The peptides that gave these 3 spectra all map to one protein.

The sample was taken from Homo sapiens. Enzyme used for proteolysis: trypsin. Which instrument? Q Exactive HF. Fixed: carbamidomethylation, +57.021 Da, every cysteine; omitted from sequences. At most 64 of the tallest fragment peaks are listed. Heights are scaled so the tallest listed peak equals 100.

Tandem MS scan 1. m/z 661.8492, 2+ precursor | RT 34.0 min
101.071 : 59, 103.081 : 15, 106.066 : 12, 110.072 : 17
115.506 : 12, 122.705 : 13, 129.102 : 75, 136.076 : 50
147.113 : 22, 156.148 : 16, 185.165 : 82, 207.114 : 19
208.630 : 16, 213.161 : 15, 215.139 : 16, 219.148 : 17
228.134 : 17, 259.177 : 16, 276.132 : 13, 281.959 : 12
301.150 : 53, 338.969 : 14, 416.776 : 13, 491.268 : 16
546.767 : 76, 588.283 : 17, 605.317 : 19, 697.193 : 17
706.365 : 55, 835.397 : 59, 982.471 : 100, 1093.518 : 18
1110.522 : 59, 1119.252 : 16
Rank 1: LVQFETNMKGR
Posterior probability: 99%
Other candidates: none in contention
Fragment assignments: 101.071 is Q immonium | 185.165 is a2 | 213.161 is b2 | 228.134 is int(VQ) | 276.132 is int(QF) | 491.268 is y4 | 546.767 is y9-H2O^2 | 588.283 is y5-NH3 | 605.317 is y5 | 706.365 is y6 | 835.397 is y7 | 982.471 is y8 | 1093.518 is y9-NH3 | 1110.522 is y9

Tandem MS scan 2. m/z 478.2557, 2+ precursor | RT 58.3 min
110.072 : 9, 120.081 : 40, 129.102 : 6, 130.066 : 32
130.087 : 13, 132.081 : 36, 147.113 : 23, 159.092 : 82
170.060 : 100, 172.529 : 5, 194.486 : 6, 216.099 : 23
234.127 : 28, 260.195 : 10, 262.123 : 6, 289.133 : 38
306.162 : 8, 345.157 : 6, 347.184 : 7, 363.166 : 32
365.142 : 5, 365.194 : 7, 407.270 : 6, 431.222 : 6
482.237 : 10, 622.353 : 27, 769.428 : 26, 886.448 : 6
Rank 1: WFTNFLK
Posterior probability: 99%
Other candidates: none in contention
Fragment assignments: 120.081 is F immonium | 129.102 is y1-H2O | 130.087 is y1-NH3 | 147.113 is y1 | 159.092 is W immonium | 260.195 is y2 | 306.162 is a2 | 345.157 is int(FTN-H2O) | 363.166 is int(FTN) | 407.270 is y3 | 622.353 is y5 | 769.428 is y6

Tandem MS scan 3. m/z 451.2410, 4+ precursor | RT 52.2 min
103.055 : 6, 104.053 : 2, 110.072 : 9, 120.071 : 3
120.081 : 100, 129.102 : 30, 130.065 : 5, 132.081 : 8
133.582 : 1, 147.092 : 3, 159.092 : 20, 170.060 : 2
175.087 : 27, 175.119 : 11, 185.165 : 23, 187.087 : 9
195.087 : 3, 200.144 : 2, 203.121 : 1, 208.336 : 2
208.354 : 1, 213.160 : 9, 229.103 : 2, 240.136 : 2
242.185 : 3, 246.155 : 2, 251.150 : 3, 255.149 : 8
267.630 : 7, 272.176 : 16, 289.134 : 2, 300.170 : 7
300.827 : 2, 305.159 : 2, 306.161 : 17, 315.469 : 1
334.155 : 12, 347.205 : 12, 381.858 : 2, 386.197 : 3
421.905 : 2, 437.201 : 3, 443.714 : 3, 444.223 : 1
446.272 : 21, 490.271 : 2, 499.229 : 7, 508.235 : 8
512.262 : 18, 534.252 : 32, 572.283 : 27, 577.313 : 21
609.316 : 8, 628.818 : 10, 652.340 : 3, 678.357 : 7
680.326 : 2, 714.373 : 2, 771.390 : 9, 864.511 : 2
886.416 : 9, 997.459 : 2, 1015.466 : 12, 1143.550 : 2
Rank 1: FWLVIKEDGHMVTAR
Posterior probability: 99%
Other candidates: none in contention
Fragment assignments: 104.053 is M immonium | 110.072 is H immonium | 120.081 is F immonium | 159.092 is W immonium | 175.119 is y1 | 185.165 is int(LV-CO) | 195.087 is int(GH) | 213.160 is int(LV) | 242.185 is int(IK) | 246.155 is y2 | 272.176 is int(WL-CO) | 300.170 is int(WL) | 306.161 is a2 | 334.155 is b2 | 347.205 is y3 | 381.858 is y10^3 | 386.197 is y7^2 | 443.714 is y8^2 | 446.272 is y4 | 490.271 is y13^3 | 499.229 is y9-H2O^2 | 508.235 is y9^2 | 572.283 is y10^2 | 577.313 is y5 | 628.818 is y11^2 | 678.357 is y12^2 | 714.373 is y6 | 771.390 is y7 | 886.416 is y8 | 997.459 is y9-H2O | 1015.466 is y9 | 1143.550 is y10

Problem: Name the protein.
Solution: Mitochondrial amidoxime reducing component 2 (MTARC2, Q969Z3).

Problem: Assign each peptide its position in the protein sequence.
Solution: FWLVIKEDGHMVTAR (92-106), WFTNFLK (167-173), LVQFETNMKGR (179-189).

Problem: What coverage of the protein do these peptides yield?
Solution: A total of 33 of 335 residues (10%).